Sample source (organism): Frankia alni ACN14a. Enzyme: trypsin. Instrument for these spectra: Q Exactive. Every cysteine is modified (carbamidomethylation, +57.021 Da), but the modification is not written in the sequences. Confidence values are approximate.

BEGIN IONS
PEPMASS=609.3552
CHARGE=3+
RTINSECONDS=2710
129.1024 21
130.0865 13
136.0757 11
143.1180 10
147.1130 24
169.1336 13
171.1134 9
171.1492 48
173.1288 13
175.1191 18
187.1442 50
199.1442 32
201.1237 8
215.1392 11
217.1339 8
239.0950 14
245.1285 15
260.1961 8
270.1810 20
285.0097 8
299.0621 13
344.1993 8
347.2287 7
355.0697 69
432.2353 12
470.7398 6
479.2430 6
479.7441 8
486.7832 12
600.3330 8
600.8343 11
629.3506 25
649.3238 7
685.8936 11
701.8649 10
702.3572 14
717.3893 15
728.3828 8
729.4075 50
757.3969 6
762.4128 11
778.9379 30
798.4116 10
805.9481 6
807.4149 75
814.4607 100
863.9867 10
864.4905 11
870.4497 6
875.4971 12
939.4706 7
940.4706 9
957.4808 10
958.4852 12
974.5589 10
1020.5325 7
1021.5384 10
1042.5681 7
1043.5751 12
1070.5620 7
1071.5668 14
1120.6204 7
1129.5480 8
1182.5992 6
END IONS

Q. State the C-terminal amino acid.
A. Arginine, written R.

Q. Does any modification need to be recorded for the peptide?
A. No modifications to list.

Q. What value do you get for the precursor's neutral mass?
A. Neutral mass = 3 × (m/z − 1.00728) = 1825.044 Da.

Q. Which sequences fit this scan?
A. VVAVSLGLDRVPGTTVSR
Estimated probability: 99%

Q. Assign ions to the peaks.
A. 171.1492 = a2, 175.1191 = y1, 199.1442 = b2, 270.1810 = b3, 486.7832 = y9++, 600.8343 = y11++, 629.3506 = y12++, 685.8936 = y13++, 717.3893 = y7, 729.4075 = y14++, 778.9379 = y15++, 805.9481 = y16-NH3++, 814.4607 = y16++, 863.9867 = y17++, 864.4905 = y17++ iso1, 1070.5620 = y10-NH3

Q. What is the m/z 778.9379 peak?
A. m/z 778.9379 represents y15++, namely the last 15 residues (VSLGLDRVPGTTVSR), charge 2+.

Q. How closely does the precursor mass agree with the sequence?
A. Calculated m/z 609.3547 implies an error of +0.9 ppm.

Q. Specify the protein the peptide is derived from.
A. Beta-ketoadipyl CoA thiolase with thiolase-like domain (FRAAL6774, Q0RAZ1), residues 71 to 88.

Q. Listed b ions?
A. b2 and b3.